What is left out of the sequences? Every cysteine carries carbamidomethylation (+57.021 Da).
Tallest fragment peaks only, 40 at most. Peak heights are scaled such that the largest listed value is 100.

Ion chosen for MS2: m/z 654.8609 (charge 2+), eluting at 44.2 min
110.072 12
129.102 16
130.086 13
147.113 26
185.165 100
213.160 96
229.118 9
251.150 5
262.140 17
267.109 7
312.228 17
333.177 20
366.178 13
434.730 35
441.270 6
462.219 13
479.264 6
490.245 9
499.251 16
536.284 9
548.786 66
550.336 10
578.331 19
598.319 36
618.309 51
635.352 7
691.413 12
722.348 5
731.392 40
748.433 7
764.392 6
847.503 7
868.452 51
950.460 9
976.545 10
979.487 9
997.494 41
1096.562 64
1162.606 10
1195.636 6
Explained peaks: 147.113 (y1 +K), 262.140 (y2 +D), 333.177 (y3 +A), 462.219 (y4 +E), 618.309 (y6 +GV), 731.392 (y7 +L), 868.452 (y8 +H), 434.730 (y8²⁺), 997.494 (y9 +E), 499.251 (y9²⁺), 1096.562 (y10 +V), 548.786 (y10²⁺), 1195.636 (y11 +V), 598.319 (y11²⁺), 213.160 (b2 +IV), 312.228 (b3 +V), 441.270 (b4 +E), 578.331 (b5 +H), 691.413 (b6 +L), 748.433 (b7 +G), 847.503 (b8 +V), 976.545 (b9 +E), 1162.606 (b11 +AD), 129.102 (y1-H2O), 130.086 (y1-NH3), 979.487 (y9-H2O), 490.245 (y9-H2O²⁺), 185.165 (a2), 550.336 (a5), 229.118 (internal VE), 251.150 (internal HL), 267.109 (internal EH), 366.178 (internal VEH), 479.264 (internal VEHL), 110.072 (H immonium)
Peptide call: IVVEHLGVEADK
How sure: confident
Formula: C58H97N15O19
Calculated monoisotopic mass: 1307.7085 Da
Share of listed intensity explained: 96%
Backbone bonds with an ion: 11 of 11
Source protein: Acyl carrier protein (acpP, A0A3G8M9P0)
Position in protein: 11-22
Measured neutral mass: 1307.707 Da
Order taken from the database: none

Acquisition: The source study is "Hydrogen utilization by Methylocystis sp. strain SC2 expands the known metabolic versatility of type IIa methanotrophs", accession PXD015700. The sample is from Methylocystis hydrogenophila. Sample details: strain: SC2; material: cells. Protease used: trypsin. Mass spectrometer: Q Exactive.